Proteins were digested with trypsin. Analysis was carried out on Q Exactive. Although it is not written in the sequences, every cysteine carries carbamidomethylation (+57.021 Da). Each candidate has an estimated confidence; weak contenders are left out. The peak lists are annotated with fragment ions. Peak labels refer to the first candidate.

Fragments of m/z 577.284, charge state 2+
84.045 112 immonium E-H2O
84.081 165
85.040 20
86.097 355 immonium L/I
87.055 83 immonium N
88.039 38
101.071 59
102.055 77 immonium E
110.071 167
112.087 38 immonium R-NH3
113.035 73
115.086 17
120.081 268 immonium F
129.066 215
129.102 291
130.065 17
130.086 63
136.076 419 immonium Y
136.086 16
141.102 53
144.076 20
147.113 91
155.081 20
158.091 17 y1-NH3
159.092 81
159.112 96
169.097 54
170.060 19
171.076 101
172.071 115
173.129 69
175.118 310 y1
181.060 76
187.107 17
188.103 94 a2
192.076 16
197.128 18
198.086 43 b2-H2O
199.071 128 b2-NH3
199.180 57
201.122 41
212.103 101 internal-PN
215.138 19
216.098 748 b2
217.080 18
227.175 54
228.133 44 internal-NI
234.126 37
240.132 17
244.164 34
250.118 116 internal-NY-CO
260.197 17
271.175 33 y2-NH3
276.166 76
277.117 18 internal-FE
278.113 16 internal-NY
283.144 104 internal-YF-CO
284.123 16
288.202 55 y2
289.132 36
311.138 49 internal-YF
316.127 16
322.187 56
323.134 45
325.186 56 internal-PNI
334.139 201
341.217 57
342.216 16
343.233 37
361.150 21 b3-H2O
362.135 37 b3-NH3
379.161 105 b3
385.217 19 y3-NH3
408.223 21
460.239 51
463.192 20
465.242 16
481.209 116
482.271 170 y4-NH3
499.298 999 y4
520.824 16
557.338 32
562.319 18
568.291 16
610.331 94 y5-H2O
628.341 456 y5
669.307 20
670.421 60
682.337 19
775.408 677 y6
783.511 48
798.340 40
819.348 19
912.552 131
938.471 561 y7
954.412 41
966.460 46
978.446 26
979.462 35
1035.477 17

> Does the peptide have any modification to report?
Modifications to report: none.

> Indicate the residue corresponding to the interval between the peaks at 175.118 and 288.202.
Observed 113.084, residue mass 113.084, matched to leucine or isoleucine (L/I).

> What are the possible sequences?
TNYFEPNIR - very strong